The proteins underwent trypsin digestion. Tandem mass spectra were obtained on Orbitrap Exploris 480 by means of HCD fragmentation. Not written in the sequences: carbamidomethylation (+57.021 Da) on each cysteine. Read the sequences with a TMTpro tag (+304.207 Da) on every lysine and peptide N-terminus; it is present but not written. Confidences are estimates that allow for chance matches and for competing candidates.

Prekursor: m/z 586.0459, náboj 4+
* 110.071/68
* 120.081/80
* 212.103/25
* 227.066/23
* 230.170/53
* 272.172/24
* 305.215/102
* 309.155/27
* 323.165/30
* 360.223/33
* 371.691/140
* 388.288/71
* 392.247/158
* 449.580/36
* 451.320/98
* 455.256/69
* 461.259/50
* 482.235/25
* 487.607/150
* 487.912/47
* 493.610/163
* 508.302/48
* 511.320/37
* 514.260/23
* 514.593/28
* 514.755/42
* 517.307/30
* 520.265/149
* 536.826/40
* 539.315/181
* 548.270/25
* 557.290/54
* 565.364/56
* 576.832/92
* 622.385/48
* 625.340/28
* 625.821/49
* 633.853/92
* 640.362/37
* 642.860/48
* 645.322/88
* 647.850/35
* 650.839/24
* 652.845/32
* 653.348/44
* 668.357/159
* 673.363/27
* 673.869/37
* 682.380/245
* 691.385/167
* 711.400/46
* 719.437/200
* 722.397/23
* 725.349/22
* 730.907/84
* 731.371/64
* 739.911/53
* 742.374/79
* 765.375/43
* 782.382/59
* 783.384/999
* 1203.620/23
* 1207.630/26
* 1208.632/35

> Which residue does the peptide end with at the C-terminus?
Lysine, K.

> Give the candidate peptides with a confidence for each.
#1 SFEDPPNHARS[Phospho]PGNK - 0.99

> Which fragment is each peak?
451.320: y1 +K; 565.364: y2 +N; 622.385: y3 +G; 719.437: y4 +P; 360.223: y4++; 557.290: y7++ +ARS[Phospho]; 625.821: y8++ +H; 731.371: y10++ +PN; 487.912: y10+++; 520.265: y11+++ +P; 392.247: b1 +S; 539.315: b2 +F; 668.357: b3 +E; 783.384: b4 +D; 508.302: y7-H3PO4++; 576.832: y8-H3PO4++; 633.853: y9-H3PO4++; 682.380: y10-H3PO4++; 730.907: y11-H3PO4++; 765.375: b4-H2O; 511.320: a2; 640.362: a3; 212.103: internal PN; 309.155: internal PPN; 110.071: imm(H); 120.081: imm(F); 305.215: intact tag

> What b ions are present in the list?
b1, b2, b3 and b4.

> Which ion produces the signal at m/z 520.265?
Ion: y11+++. m/z: 520.265. Corresponds to the last 11 residues (PPNHARSPGNK), charge 3+.

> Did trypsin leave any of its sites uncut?
Total missed: 1 (after R10).